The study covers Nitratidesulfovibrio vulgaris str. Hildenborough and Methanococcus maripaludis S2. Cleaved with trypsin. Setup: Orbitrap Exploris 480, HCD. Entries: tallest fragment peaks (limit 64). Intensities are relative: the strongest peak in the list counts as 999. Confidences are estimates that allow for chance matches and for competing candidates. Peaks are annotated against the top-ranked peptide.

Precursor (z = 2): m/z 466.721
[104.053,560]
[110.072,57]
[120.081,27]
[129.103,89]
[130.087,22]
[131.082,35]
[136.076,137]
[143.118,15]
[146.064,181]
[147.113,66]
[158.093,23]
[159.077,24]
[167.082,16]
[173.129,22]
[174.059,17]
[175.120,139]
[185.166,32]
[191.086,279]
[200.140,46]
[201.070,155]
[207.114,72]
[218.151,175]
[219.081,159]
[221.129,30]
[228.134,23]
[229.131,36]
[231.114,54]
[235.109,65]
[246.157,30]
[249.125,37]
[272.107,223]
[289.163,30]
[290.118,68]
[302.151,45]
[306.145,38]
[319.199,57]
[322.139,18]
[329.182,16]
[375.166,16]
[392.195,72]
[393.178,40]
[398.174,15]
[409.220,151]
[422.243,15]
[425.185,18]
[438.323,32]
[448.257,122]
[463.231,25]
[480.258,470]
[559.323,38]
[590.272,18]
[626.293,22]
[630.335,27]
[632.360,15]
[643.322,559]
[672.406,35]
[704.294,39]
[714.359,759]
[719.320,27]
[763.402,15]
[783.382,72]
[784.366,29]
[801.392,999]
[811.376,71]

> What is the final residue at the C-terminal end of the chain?
Arginine (R).

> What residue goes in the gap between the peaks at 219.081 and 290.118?
The gap is 71.037, which matches alanine (A), residue mass 71.037.

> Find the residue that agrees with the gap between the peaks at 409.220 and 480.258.
Here the gap is 71.038, a match for alanine (A) with its residue mass of 71.037.

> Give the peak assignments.
175.120 y1+
246.157 y2+
409.220 y3+
480.258 y4+
643.322 y5+
714.359 y6+
801.392 y7+
219.081 b2+
290.118 b3+
158.093 y1-NH3+
229.131 y2-NH3+
392.195 y3-NH3+
463.231 y4-NH3+
626.293 y5-NH3+
783.382 y7-H2O+
784.366 y7-NH3+
201.070 b2-H2O+
272.107 b3-H2O+
191.086 a2+
131.082 int. SA-CO
159.077 int. SA
207.114 int. AY-CO
235.109 int. AY
306.145 int. AYA
322.139 int. SAY
393.178 int. SAYA
398.174 int. YAY
104.053 imm(M)
136.076 imm(Y)

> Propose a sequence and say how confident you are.
MSAYAYAR
Reliability: confident, 99%

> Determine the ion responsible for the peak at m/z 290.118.
m/z 290.118 corresponds to b3+, i.e. the first 3 residues (MSA), charge 1+.

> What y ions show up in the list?
y1, y2, y3, y4, y5, y6 and y7.

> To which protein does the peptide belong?
DUF3298 domain-containing protein (DVU_2619, Q728I4, Nitratidesulfovibrio vulgaris), residues 162 to 169.